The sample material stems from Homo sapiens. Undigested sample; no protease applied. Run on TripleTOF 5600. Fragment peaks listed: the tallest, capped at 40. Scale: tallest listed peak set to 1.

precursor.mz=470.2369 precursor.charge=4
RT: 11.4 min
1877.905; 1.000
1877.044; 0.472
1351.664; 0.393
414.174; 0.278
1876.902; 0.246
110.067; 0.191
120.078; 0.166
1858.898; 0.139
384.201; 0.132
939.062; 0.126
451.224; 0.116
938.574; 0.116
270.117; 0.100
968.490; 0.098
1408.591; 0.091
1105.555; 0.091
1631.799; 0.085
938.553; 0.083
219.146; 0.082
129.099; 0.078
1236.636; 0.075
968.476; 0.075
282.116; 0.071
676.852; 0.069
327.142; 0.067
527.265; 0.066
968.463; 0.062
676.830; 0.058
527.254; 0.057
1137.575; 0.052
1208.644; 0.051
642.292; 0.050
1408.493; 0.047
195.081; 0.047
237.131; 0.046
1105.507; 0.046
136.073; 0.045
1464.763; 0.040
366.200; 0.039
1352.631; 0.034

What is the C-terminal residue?
Asparagine, written N.

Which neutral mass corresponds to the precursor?
The calculation (m/z − 1.00728) × 4 returns 1876.918 Da.

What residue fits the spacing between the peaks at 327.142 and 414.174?
Observed 87.032, residue mass 87.032, matched to serine (S).

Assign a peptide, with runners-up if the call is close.
FVHPEHRSFVDLSGHN - 99%

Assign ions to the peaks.
- 120.078: Imm-F
- 219.146: a2
- 270.117: y2
- 282.116: int. SGH
- 327.142: y3
- 366.200: b3-H2O
- 384.201: b3
- 414.174: y4
- 451.224: b11^3
- 527.254: y5
- 642.292: y6
- 1137.575: b9
- 1208.644: a10
- 1236.636: b10
- 1351.664: b11
- 1464.763: b12
- 1631.799: y14
- 1877.905: prec

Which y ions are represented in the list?
y2, y3, y4, y5, y6 and y14.

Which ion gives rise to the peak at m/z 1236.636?
The peak at m/z 1236.636 comes from b10, that is, the first 10 residues (FVHPEHRSFV), charge 1+.